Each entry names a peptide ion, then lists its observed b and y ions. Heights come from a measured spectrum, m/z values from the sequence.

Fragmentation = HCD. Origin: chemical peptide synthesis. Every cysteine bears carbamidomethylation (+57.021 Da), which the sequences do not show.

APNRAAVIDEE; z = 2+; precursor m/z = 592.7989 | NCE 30
148.06 : 44 [y1]
169.10 : 2 [b2]
277.10 : 18 [y2]
291.16 : 4 [b6++]
340.70 : 15 [b7++]
392.13 : 22 [y3]
397.24 : 7 [b8++]
439.24 : 6 [b4]
454.75 : 36 [b9++]
505.21 : 9 [y4]
510.28 : 10 [b5]
519.27 : 7 [b10++]
581.32 : 30 [b6]
604.28 : 3 [y5]
680.38 : 100 [b7]
793.47 : 86 [b8]
908.49 : 73 [b9]
1016.50 : 4 [y9]
1037.54 : 24 [b10]

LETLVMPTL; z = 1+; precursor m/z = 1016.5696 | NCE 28
233.15 : 13 [y2]
243.13 : 15 [b2]
330.20 : 100 [y3]
344.18 : 41 [b3]
457.27 : 43 [b4]
461.24 : 90 [y4]
556.33 : 64 [b5]
560.31 : 11 [y5]
687.37 : 30 [b6]

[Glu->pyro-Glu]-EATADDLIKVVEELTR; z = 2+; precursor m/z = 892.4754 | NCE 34
175.12 : 14 [y1]
183.08 : 1 [b2]
276.17 : 5 [y2]
284.12 : 27 [b3]
355.16 : 35 [b4]
389.25 : 14 [y3]
470.19 : 29 [b5]
487.29 : 12 [y8++]
518.29 : 19 [y4]
543.83 : 4 [y9++]
585.22 : 88 [b6]
600.37 : 6 [y10++]
647.34 : 24 [y5]
657.89 : 15 [y11++]
698.30 : 20 [b7]
715.40 : 5 [y12++]
746.40 : 58 [y6]
750.92 : 3 [y13++]
801.44 : 5 [y14++]
811.38 : 5 [b8]
845.47 : 72 [y7]
973.57 : 100 [y8]
1038.55 : 8 [b10]
1086.65 : 42 [y9]
1137.61 : 2 [b11]
1199.74 : 9 [y10]
1314.76 : 8 [y11]
1429.79 : 8 [y12]
1500.83 : 1 [y13]

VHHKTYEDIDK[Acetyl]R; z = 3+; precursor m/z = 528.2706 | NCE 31
175.12 : 6 [y1]
237.13 : 57 [b2]
251.65 : 2 [b4++]
287.17 : 3 [y4++]
302.17 : 3 [b5++]
345.22 : 74 [y2]
374.19 : 10 [b3]
383.70 : 6 [b6++]
448.22 : 9 [b7++]
460.25 : 35 [y3]
490.74 : 2 [y7++]
502.29 : 5 [b4]
505.74 : 14 [b8++]
562.28 : 3 [b9++]
573.34 : 26 [y4]
603.34 : 2 [b5]
605.31 : 20 [y9++]
619.79 : 8 [b10++]
673.84 : 100 [y10++]
688.36 : 46 [y5]
742.37 : 10 [y11++]
817.41 : 24 [y6]
895.44 : 2 [b7]
980.47 : 15 [y7]
1010.47 : 3 [b8]
1081.52 : 35 [y8]
1209.61 : 6 [y9]

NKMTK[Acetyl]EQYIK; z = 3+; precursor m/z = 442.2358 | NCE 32
147.11 : 100 [y1]
243.15 : 14 [b2]
260.20 : 32 [y2]
323.17 : 5 [b5++]
374.19 : 16 [b3]
423.26 : 28 [y3]
475.23 : 14 [b4]
551.32 : 18 [y4]
605.83 : 15 [y9++]
645.34 : 17 [b5]
680.36 : 31 [y5]
774.38 : 3 [b6]
850.47 : 5 [y6]
902.44 : 3 [b7]
951.51 : 5 [y7]

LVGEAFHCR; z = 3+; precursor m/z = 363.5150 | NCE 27
175.12 : 10 [y1]
213.16 : 10 [b2]
236.61 : 24 [y3++]
310.14 : 28 [y4++]
335.15 : 34 [y2]
345.66 : 45 [y5++]
410.18 : 12 [y6++]
438.69 : 100 [y7++]
472.21 : 69 [y3]
488.23 : 26 [y8++]
619.28 : 56 [y4]
690.31 : 62 [y5]
819.36 : 8 [y6]
876.38 : 18 [y7]

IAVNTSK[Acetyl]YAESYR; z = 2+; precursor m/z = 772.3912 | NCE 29
175.12 : 10 [y1]
185.13 : 93 [b2]
284.20 : 21 [b3]
338.18 : 10 [y2]
398.24 : 7 [b4]
425.21 : 37 [y3]
479.74 : 4 [y7++]
499.29 : 5 [b5]
523.25 : 2 [y8++]
554.26 : 30 [y4]
573.77 : 5 [y9++]
586.32 : 2 [b6]
625.29 : 53 [y5]
630.80 : 7 [y10++]
680.33 : 7 [y11++]
715.85 : 2 [y12++]
756.43 : 2 [b7]
788.36 : 97 [y6]
958.46 : 54 [y7]
1045.49 : 100 [y8]
1146.54 : 73 [y9]
1260.59 : 99 [y10]
1359.65 : 28 [y11]
1430.69 : 10 [y12]